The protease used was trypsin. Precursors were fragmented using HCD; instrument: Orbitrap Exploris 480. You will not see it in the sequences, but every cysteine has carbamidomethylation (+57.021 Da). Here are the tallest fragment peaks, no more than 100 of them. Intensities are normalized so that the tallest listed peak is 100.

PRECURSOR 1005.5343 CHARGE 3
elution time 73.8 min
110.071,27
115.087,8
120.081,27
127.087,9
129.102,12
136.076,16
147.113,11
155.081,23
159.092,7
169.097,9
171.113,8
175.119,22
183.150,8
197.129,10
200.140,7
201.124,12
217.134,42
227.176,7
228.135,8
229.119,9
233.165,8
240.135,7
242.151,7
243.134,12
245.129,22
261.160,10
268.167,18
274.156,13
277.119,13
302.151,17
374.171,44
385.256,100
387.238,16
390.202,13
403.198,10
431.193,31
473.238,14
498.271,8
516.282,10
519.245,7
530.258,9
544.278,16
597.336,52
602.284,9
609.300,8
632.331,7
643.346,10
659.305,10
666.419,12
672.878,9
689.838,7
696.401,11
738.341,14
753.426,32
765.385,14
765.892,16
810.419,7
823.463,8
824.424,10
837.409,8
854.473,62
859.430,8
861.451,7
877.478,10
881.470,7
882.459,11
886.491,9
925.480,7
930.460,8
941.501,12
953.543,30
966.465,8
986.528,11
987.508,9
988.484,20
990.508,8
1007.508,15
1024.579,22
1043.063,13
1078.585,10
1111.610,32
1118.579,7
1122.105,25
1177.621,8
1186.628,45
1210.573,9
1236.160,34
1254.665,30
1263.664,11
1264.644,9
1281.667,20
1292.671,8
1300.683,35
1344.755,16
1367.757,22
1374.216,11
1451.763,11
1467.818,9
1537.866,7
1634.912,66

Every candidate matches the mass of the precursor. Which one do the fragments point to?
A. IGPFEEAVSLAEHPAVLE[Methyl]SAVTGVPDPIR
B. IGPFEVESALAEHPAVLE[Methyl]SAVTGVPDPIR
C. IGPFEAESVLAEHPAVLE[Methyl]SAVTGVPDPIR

Which one? B, IGPFEVESALAEHPAVLE[Methyl]SAVTGVPDPIR.

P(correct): 90%
Fragment annotation: y(1) +R at 175.119, y(3) +PI at 385.256, y(5) +PD at 597.336, y(6) +V at 696.401, y(7) +G at 753.426, y(8) +T at 854.473, y(9) +V at 953.543, y(10) +A at 1024.579, y(11) +S at 1111.610, y(12) +E[Methyl] at 1254.665, y(13) +L at 1367.757, y(15) +AV at 1537.866, y(16) +P at 1634.912, y(17)^2 +H at 886.491, y(19)^2 +AE at 986.528, y(20)^2 +L at 1043.063, y(21)^2 +A at 1078.585, y(22)^2 +S at 1122.105, y(23)^2 +E at 1186.628, y(24)^2 +V at 1236.160, y(25)^2 +E at 1300.683, y(26)^2 +F at 1374.216, b(2) +IG at 171.113, b(3) +P at 268.167, b(5) +FE at 544.278, b(6) +V at 643.346, b(9) +ESA at 930.460, b(16)^2 at 824.424, y(17)-H2O^2 at 877.478, y(23)-H2O^2 at 1177.621, a(5) at 516.282, internal-GP-CO at 127.087, internal-GP at 155.081, internal-PA at 169.097, internal-VP at 197.129, internal-VT at 201.124, internal-PF-CO at 217.134, internal-EV at 229.119, internal-PF at 245.129, internal-FE at 277.119, internal-GPF at 302.151, internal-PFE at 374.171, internal-GPFE at 431.193, internal-PFEV at 473.238, internal-PFEVE at 602.284, imm. H at 110.071, imm. F at 120.081